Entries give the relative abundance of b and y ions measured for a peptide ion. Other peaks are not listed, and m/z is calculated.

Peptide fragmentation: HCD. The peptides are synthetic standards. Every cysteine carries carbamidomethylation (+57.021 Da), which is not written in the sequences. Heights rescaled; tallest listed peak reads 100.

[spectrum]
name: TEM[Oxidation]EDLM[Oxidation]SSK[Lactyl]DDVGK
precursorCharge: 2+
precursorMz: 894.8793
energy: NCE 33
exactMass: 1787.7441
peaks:
147.113; 30 (y1)
204.134; 100 (y2)
231.098; 50 (b2)
303.203; 46 (y3)
378.133; 16 (b3)
418.230; 30 (y4)
533.257; 45 (y5)
622.202; 22 (b5)
733.373; 29 (y6)
820.405; 45 (y7)
907.437; 94 (y8)
1054.472; 35 (y9)
1282.583; 37 (y11)

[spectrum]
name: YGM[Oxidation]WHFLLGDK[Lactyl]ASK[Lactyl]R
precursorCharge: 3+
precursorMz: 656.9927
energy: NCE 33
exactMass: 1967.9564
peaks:
175.119; 34 (y1)
221.092; 5 (b2)
367.214; 10 (y5^2+)
368.127; 3 (b3)
375.235; 11 (y2)
419.671; 6 (b6^2+)
462.267; 72 (y3)
533.304; 100 (y4)
691.266; 19 (b5)
708.386; 6 (y11^2+)
733.420; 35 (y5)
838.334; 22 (b6)
848.447; 18 (y6)
903.454; 9 (y14^2+)
905.469; 82 (y7)
951.418; 28 (b7)
1018.553; 28 (y8)
1064.502; 10 (b8)
1131.637; 13 (y9)
1236.551; 11 (b10)
1278.705; 8 (y10)

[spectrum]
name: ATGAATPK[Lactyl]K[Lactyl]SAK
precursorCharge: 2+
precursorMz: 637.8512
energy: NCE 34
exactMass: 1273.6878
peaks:
147.113; 15 (y1)
173.092; 37 (b2)
218.150; 6 (y2)
230.114; 49 (b3)
301.151; 15 (b4)
305.182; 9 (y3)
372.188; 5 (b5)
401.737; 14 (y6^2+)
452.261; 6 (y7^2+)
473.235; 5 (b6)
505.298; 11 (y4)
570.288; 3 (b7)
705.414; 6 (y5)
802.467; 100 (y6)
903.515; 40 (y7)
974.552; 34 (y8)
1045.589; 8 (y9)
1102.610; 28 (y10)

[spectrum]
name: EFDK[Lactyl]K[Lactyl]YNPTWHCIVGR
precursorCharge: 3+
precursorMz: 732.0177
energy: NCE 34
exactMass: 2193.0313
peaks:
175.119; 100 (y1)
232.140; 37 (y2)
331.209; 34 (y3)
444.293; 35 (y4)

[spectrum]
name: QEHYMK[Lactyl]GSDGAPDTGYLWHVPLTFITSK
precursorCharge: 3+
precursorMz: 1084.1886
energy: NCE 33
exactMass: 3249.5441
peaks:
147.113; 25 (y1)
234.145; 27 (y2)
335.193; 29 (y3)
395.167; 34 (b3)
448.277; 18 (y4)
558.231; 14 (b4)
595.345; 12 (y5)
696.393; 15 (y6)
906.529; 100 (y8)
988.020; 14 (y17^2+)

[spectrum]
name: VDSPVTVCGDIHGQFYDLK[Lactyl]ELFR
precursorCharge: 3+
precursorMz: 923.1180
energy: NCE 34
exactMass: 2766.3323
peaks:
175.119; 43 (y1)
215.103; 45 (b2)
302.135; 16 (b3)
322.187; 16 (y2)
399.187; 15 (b4)
435.271; 19 (y3)
564.314; 17 (y4)
764.430; 19 (y5)
812.910; 43 (y12^2+)
869.452; 16 (y13^2+)
877.514; 37 (y6)
926.965; 11 (y14^2+)
955.476; 15 (y15^2+)
992.541; 26 (y7)
1030.451; 10 (b10)
1102.520; 8 (b19^2+)
1143.535; 9 (b11)
1155.604; 39 (y8)
1302.673; 49 (y9)
1430.731; 22 (y10)
1487.753; 100 (y11)
1624.812; 38 (y12)

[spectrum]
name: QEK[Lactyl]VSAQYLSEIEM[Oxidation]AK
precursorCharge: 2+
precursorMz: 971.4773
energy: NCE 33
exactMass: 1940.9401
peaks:
147.113; 24 (y1)
218.150; 23 (y2)
258.108; 40 (b2)
365.185; 36 (y3)
458.225; 100 (b3)
494.228; 46 (y4)
557.293; 15 (b4)
607.312; 20 (y5)
823.387; 42 (y7)
936.471; 20 (y8)
1099.534; 23 (y9)
1385.662; 71 (y12)
1484.730; 19 (y13)

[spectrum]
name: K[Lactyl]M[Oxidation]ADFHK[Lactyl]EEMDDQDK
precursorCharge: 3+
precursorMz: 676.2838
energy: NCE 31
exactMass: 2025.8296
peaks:
147.113; 100 (y1)
262.140; 68 (y2)
341.149; 16 (b5^2+)
348.159; 36 (b2)
390.198; 54 (y3)
409.679; 8 (b6^2+)
419.196; 19 (b3)
505.225; 25 (y4)
509.737; 15 (b7^2+)
534.223; 44 (b4)
574.258; 3 (b8^2+)
605.251; 12 (y9^2+)
620.252; 14 (y5)
638.779; 9 (b9^2+)
673.780; 15 (y10^2+)
681.291; 8 (b5)
747.314; 5 (y11^2+)
751.293; 26 (y6)
761.813; 6 (b11^2+)
804.828; 8 (y12^2+)
818.350; 6 (b6)
840.346; 19 (y13^2+)
880.335; 22 (y7)
883.356; 30 (b13^2+)
913.864; 28 (y14^2+)
1009.378; 34 (y8)
1147.509; 1 (b8)
1209.494; 34 (y9)
1493.621; 2 (y11)

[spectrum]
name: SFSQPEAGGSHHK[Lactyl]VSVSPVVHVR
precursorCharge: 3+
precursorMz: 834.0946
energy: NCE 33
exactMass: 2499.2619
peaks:
175.119; 9 (y1)
235.108; 28 (b2)
322.140; 4 (b3)
411.246; 5 (y3)
450.198; 2 (b4)
510.315; 2 (y4)
706.436; 11 (y6)
708.410; 3 (y12^2+)
776.939; 4 (y13^2+)
793.468; 15 (y7)
820.455; 3 (y14^2+)
877.476; 11 (y16^2+)
892.536; 5 (y8)
912.995; 17 (y17^2+)
977.516; 7 (y18^2+)
979.568; 26 (y9)
1026.043; 100 (y19^2+)
1078.637; 16 (y10)
1133.588; 10 (y21^2+)
1278.753; 14 (y11)
1415.812; 9 (y12)

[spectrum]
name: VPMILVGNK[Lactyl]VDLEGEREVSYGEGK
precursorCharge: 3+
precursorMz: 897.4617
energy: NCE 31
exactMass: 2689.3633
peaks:
147.113; 53 (y1)
197.128; 81 (b2)
204.134; 56 (y2)
328.169; 64 (b3)
333.177; 12 (y3)
390.198; 30 (y4)
441.253; 49 (b4)
553.262; 31 (y5)
554.337; 46 (b5)
577.278; 8 (y10^2+)
605.789; 12 (y11^2+)
640.294; 20 (y6)
653.405; 4 (b6)
670.310; 17 (y12^2+)
710.427; 7 (b7)
726.852; 12 (y13^2+)
739.362; 20 (y7)
784.365; 19 (y14^2+)
824.470; 9 (b8)
833.900; 11 (y15^2+)
933.958; 12 (y16^2+)
990.979; 11 (y17^2+)
1019.490; 100 (y18^2+)
1024.506; 18 (y9)
1024.586; 12 (b9)
1069.024; 74 (y19^2+)
1125.566; 68 (y20^2+)
1153.548; 6 (y10)
1182.108; 34 (y21^2+)
1210.570; 41 (y11)
1247.628; 32 (y22^2+)
1296.155; 17 (y23^2+)
1339.612; 10 (y12)
1452.697; 9 (y13)
1480.808; 8 (b13)
1567.724; 18 (y14)

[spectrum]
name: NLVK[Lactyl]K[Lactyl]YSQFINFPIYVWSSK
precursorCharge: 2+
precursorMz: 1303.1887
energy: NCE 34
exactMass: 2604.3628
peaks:
147.113; 18 (y1)
228.134; 98 (b2)
234.145; 32 (y2)
321.177; 42 (y3)
327.203; 55 (b3)
507.256; 100 (y4)
527.319; 44 (b4)
606.325; 25 (y5)
769.388; 61 (y6)
979.525; 90 (y8)
1126.593; 27 (y9)
1240.636; 26 (y10)

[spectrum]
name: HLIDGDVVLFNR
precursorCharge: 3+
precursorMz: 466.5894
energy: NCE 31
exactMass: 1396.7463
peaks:
175.119; 38 (y1)
218.619; 1 (y3^2+)
240.134; 7 (b4^2+)
251.150; 28 (b2)
268.645; 1 (b5^2+)
275.161; 8 (y4^2+)
289.162; 14 (y2)
324.695; 4 (y5^2+)
326.158; 2 (b6^2+)
364.234; 11 (b3)
436.230; 90 (y3)
479.261; 11 (b4)
536.283; 7 (b5)
549.314; 100 (y4)
574.309; 4 (y10^2+)
648.383; 48 (y5)
651.310; 62 (b6)
747.451; 2 (y6)
750.378; 49 (b7)
849.446; 24 (b8)
862.478; 1 (y7)
962.531; 1 (b9)

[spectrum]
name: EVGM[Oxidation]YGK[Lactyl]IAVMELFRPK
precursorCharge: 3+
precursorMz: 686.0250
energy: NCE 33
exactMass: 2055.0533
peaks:
147.113; 8 (y1)
229.118; 13 (b2)
244.166; 20 (y2)
286.140; 6 (b3)
330.713; 3 (y5^2+)
395.235; 5 (y6^2+)
400.267; 13 (y3)
427.192; 4 (b7^2+)
460.755; 9 (y7^2+)
510.289; 4 (y8^2+)
545.807; 4 (y9^2+)
547.335; 37 (y4)
602.350; 6 (y10^2+)
660.419; 40 (y5)
702.408; 3 (y11^2+)
730.918; 26 (y12^2+)
789.462; 55 (y6)
812.450; 27 (y13^2+)
853.376; 9 (b7)
914.478; 14 (y15^2+)
920.502; 100 (y7)
955.481; 8 (b16^2+)
966.460; 4 (b8)
1019.571; 51 (y8)
1037.497; 5 (b9)
1090.608; 82 (y9)
1203.692; 34 (y10)
1403.808; 5 (y11)
1460.829; 7 (y12)